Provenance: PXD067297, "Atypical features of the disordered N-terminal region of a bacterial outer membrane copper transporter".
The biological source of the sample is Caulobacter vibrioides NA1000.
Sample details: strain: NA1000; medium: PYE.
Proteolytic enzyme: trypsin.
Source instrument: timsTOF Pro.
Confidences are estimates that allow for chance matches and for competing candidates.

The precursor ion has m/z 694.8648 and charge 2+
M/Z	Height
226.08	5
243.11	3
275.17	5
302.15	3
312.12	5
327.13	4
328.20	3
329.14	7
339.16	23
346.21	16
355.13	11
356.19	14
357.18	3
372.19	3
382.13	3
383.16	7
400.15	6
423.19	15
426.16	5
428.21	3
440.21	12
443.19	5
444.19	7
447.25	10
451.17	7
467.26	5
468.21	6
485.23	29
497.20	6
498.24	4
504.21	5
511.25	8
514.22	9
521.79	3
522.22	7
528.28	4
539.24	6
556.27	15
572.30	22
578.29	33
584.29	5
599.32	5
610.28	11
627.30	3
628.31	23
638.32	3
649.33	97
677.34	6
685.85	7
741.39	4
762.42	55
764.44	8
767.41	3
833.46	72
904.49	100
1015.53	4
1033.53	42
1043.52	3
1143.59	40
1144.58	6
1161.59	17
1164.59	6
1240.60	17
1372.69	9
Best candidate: LNQEAAIAMTAGAK
Assignment confidence: high
PTMs: none | Theoretical neutral mass: 1387.7129 Da | Protein match: Imidazolonepropionase related amidohydrolase (CCNA_02050, A0A0H3C824) | Residues: 388-401 | Species: Caulobacter vibrioides | Measured neutral mass: 1387.715 Da | Order not fixed by the main ion series: G12-K14
Labelled peaks: 243.11 (int(NQ)), 275.17 (y3), 328.20 (a3), 329.14 (int(QEA)), 339.16 (b3-NH3), 346.21 (y4), 356.19 (b3), 443.19 (int(NQEA)), 447.25 (y5), 468.21 (b4-NH3), 485.23 (b4), 528.28 (a5), 556.27 (b5), 572.30 (y12-H2O++), 578.29 (y6), 599.32 (a6), 610.28 (b6-NH3), 627.30 (b6), 638.32 (y13++), 649.33 (y7), 685.85 (prec-H2O++), 762.42 (y8), 833.46 (y9), 904.49 (y10), 1015.53 (y11-H2O), 1033.53 (y11), 1043.52 (b10), 1143.59 (y12-H2O), 1144.58 (y12-NH3), 1161.59 (y12)